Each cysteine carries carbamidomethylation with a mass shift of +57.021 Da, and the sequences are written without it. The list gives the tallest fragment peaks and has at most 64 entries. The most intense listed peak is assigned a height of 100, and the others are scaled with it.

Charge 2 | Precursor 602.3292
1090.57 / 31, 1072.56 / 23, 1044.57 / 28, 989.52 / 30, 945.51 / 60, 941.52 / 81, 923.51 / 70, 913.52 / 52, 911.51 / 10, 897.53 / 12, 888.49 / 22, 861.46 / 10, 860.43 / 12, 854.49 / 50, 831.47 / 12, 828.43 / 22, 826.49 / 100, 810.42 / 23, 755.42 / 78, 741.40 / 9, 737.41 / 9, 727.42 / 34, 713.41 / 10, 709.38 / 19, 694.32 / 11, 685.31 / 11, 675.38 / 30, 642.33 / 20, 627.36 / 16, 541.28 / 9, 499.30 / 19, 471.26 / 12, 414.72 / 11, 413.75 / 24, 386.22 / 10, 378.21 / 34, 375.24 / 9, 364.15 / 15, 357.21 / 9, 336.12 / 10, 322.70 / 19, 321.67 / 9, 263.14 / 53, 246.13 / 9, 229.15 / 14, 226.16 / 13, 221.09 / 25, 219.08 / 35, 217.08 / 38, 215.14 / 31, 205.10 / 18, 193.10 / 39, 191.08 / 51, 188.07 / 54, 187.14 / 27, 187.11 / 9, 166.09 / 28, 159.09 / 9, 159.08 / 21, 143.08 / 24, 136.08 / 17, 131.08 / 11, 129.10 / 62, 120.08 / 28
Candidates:
#1 ITQRQQVSML [very high]
Molecular formula: C50H90N16O16S
Calculated mass: 1202.6441 Da
Precursor error: -0.2 ppm
Explained intensity: 47%
Cleavages seen: 9 of 9
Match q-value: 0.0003
Taxon: Caenorhabditis elegans
Measured neutral mass: 1202.644 Da
Fragment assignments: {"y2 +ML": 263.14, "y7": 861.46, "y8 +Q": 989.52, "y9 +T": 1090.57, "b2 +IT": 215.14, "b4 +QR": 499.30, "b5 +Q": 627.36, "b6 +Q": 755.42, "b6^2": 378.21, "b7 +V": 854.49, "b8 +S": 941.52, "b8^2": 471.26, "b9 +M": 1072.56, "b6-H2O": 737.41, "b8-H2O": 923.51, "a2": 187.14, "a6": 727.42, "a7": 826.49, "a8": 913.52, "a9": 1044.57, "internal-TQR": 386.22, "internal-QRQQ": 541.28}

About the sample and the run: Taxon: Caenorhabditis elegans. Sample conditions: strain: syp-4::ha(ie29); gfp::cosa-1(meIs8); genotype: HA-tagged SYP-4, GFP-tagged COSA-1; material: meiotic nuclei from germline; time: young adult (48 hours after L1); medium: peptone-enriched nematode growth medium with E. coli OP50; treatment: bait: anti-HA antibody (SYP-4::HA); extract: anti-HA immunoprecipitation, in-gel digestion. Proteolysis: chymotrypsin.